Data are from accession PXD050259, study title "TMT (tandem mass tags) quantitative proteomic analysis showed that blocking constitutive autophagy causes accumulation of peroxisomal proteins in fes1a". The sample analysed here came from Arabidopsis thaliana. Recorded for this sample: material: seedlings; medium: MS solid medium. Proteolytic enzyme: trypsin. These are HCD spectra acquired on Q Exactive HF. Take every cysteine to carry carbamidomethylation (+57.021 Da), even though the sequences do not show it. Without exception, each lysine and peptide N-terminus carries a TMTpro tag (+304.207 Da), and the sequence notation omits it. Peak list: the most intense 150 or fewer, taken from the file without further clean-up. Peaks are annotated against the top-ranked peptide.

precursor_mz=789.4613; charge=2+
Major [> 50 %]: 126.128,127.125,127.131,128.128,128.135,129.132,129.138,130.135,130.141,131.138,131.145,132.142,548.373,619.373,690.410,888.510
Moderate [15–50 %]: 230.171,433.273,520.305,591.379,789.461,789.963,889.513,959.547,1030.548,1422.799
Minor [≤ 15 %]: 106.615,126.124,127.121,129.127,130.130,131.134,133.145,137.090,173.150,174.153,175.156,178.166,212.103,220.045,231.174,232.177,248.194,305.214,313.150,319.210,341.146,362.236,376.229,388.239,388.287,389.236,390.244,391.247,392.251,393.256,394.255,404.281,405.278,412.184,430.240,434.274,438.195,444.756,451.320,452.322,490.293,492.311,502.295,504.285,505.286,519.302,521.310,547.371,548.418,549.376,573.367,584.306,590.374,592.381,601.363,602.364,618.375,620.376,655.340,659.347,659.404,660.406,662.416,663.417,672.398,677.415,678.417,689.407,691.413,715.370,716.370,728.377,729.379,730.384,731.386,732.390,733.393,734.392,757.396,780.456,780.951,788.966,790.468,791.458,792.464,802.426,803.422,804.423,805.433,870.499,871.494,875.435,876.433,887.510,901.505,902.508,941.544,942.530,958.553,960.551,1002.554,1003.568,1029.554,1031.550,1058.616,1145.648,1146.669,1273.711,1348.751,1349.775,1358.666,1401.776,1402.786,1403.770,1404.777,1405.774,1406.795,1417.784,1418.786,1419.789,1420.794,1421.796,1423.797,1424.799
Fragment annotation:
- reporter ion, 126.12
- reporter ion, 126.13
- reporter ion, 127.12
- reporter ion, 127.13
- reporter ion, 127.13
- reporter ion, 128.13
- reporter ion, 128.14
- reporter ion, 129.13
- reporter ion, 129.13
- reporter ion, 129.14
- reporter ion, 130.13
- reporter ion, 130.14
- reporter ion, 130.14
- reporter ion, 131.13
- reporter ion, 131.14
- reporter ion, 131.15
- reporter ion, 132.14
- reporter ion, 133.15
- int. PN, 212.10
- cleaved tag, 305.21
- int. PNE, 341.15
- b1, 362.24
- a2, 405.28
- int. APNE, 412.18
- b2, 433.27
- b2 M+1, 434.27
- int. PNEP, 438.20
- y5++, 444.76
- y1, 451.32
- y1 M+1, 452.32
- a3, 492.31
- b3-H2O, 502.30
- b3, 520.31
- b3 M+1, 521.31
- y2, 548.37
- y2 M+1, 549.38
- a4, 591.38
- a4 M+1, 592.38
- b4-H2O, 601.36
- b4-H2O M+1, 602.36
- b4, 619.37
- b4 M+1, 620.38
- y3-H2O, 659.40
- y3-H2O M+1, 660.41
- a5, 662.42
- a5 M+1, 663.42
- b5-H2O, 672.40
- y3, 677.42
- y3 M+1, 678.42
- b5, 690.41
- b5 M+1, 691.41
- parent-H2O++, 780.46
- parent-NH3++, 780.95
- parent++, 789.46
- parent++ M+1, 789.96
- parent++ M+2, 790.47
- y4, 791.46
- y4 M+1, 792.46
- y5-H2O, 870.50
- y5, 888.51
- y5 M+1, 889.51
- b7, 901.51
- b7 M+1, 902.51
- y6-H2O, 941.54
- y6-NH3, 942.53
- y6, 959.55
- y6 M+1, 960.55
- a8, 1002.55
- b8, 1030.55
- b8 M+1, 1031.55
- y7, 1058.62
- y8, 1145.65
Sequence: GASVAPNEPK - 99%
Formula: C57[13C]14H118N14[15N]4O21
Precursor mass error: +0.7 ppm
Explained intensity: 86%
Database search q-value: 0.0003
Species: Arabidopsis thaliana
Precursor neutral mass: 1576.908 Da
Stretches of unproven order: none